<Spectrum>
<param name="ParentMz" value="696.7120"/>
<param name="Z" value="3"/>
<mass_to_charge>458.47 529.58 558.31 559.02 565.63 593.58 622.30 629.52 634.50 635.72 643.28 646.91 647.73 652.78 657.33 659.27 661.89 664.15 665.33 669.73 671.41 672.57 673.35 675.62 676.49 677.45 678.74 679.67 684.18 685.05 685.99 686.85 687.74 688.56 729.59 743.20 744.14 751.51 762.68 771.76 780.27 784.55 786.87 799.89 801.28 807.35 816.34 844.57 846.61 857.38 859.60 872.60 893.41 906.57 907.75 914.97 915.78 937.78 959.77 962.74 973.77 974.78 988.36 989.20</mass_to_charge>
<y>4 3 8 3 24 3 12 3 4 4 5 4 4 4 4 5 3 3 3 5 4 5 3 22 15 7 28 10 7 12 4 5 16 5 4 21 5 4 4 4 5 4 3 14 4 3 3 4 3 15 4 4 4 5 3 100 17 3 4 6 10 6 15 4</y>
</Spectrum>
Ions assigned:
973.77,y9
565.63,y10 2+ +R
622.30,y11 2+ +L
678.74,y12 2+ +L
743.20,y13 2+ +E
799.89,y14 2+ +L
857.38,y15 2+ +D
914.97,y16 2+ +D
988.36,y17 2+ +M(ox)
974.78,y9 isotope
Peptide: LM(ox)DDLELLRPTVFASVPR (firm, 99%)
Formula: C93H154N24O28S | Calculated mass: 2087.1085 Da | Mass error: +2.7 ppm | Share of listed intensity explained: 45% | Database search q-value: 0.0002 | Precursor neutral mass: 2087.114 Da | Order not fixed by the main ion series: P10-R18

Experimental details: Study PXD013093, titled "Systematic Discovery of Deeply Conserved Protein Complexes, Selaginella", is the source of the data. Organism(s): Selaginella moellendorffii. Recorded for this sample: run type: fraction series; material: green tissue; extract: native protein extract, size exclusion chromatography; fraction: SEC fraction 12. For digestion, trypsin was used. Spectrometer: Orbitrap Fusion Lumos. Fragment m/z values are accurate only to about 0.5.